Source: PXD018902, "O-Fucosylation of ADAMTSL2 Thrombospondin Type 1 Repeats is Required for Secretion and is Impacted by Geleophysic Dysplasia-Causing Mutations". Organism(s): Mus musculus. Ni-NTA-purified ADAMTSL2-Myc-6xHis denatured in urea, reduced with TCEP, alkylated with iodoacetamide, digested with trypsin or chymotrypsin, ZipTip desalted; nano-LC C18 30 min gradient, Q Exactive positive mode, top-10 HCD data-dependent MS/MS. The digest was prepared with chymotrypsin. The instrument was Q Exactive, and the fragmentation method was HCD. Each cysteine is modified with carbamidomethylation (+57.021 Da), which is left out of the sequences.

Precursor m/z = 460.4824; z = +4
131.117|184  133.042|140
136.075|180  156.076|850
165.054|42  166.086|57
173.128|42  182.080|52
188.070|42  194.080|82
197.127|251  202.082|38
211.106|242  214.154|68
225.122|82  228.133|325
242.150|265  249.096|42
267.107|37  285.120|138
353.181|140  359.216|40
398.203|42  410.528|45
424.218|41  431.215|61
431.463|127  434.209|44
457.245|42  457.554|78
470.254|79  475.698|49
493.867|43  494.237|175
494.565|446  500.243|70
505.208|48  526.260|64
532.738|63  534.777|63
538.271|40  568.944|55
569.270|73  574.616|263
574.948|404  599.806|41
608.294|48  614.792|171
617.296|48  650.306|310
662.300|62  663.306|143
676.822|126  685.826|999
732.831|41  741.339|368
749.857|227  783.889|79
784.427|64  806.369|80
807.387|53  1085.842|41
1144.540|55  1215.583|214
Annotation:
mz,ion
685.826,y11(2+)
156.076,y1
741.339,y12-17(2+)
228.133,b2
650.306,y10(2+)
242.150,internal QL
211.106,b2-17
749.857,y12(2+)
614.792,y9(2+)
133.042,imm. C(cam)
285.120,y2
676.822,y11-18(2+)
470.254,y7(2+)
457.554,y11(3+)
500.243,y12(3+)
214.154,internal QL-28
526.260,y4
534.777,y8(2+)
398.203,y3
267.107,y2-18
Ranked matches: {"VQLQAACEKREQLEH": 0.99}
Modifications: only the fixed ones | Formula: C76H127N25O26S | Calculated mass: 1837.9105 Da | Mass error: -5.4 ppm | Backbone bonds with an ion: 11 of 14 | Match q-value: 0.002 | Protein match: Angiomotin (Amot, Q8VHG2) | Location: 590-604 | Species: Mus musculus | Cleavage: one end was not made by the enzyme | Stretches of unproven order: V1-Q2, K9-E11